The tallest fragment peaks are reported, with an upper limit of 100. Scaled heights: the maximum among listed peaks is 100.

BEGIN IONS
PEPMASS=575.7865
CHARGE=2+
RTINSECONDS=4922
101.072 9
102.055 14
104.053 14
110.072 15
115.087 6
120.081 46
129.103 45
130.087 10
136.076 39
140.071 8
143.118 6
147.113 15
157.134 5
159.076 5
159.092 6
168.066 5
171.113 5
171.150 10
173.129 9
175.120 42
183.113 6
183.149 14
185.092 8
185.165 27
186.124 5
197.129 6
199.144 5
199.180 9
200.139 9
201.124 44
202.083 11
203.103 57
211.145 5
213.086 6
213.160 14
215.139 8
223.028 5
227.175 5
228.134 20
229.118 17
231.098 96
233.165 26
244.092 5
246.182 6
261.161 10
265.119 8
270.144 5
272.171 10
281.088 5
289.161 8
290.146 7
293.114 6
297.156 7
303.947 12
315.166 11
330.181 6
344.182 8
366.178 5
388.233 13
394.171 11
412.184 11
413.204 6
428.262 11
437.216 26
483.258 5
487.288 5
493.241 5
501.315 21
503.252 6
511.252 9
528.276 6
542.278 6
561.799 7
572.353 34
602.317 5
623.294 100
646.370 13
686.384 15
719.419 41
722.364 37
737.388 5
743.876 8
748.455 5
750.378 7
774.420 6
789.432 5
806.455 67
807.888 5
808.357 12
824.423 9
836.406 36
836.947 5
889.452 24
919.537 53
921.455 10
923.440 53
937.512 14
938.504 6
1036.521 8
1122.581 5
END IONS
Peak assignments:
imm F	120.081
imm W	159.092
y(1)	175.120
a(3)	200.139
b(3)	228.134
y(2)	290.146
b(4)-H2O	297.156
b(4)	315.166
b(5)-NH3	412.184
y(3)	437.216
b(6)-NH3	511.252
b(6)	528.276
y(4)	623.294
y(5)	722.364
y(6)	836.406
y(7)	923.440
y(8)	1036.521
Top candidate: GGLSNVWFDR
Reliability: 0.99
Formula: C52H75N15O15
Calculated mass: 1149.5567 Da
Error: +1.5 ppm
Intensity explained: 28%
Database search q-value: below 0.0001
From protein: Lysophospholipase-like protein 1 (Lyplal1, Q3UFF7)
Residues: 72-81
Taxon: Mus musculus
Precursor neutral mass: 1149.558 Da
Order taken from the database: none
Further peaks fit a co-eluting peptide: TELSFALVNR, 2+, precursor 575.32. Ions: b(2) 231.098, y(2) 289.161, b(3) 344.182, y(3) 388.233, y(4) 501.315, y(5) 572.353, y(6) 719.419, y(7) 806.455, y(8) 919.537

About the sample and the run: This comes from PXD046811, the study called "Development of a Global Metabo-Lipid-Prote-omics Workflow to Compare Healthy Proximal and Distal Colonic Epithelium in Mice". The specimen is from Mus musculus. Peptides were generated by digestion with trypsin. The measurements used Q Exactive HF-X as the mass spectrometer and HCD for fragmentation.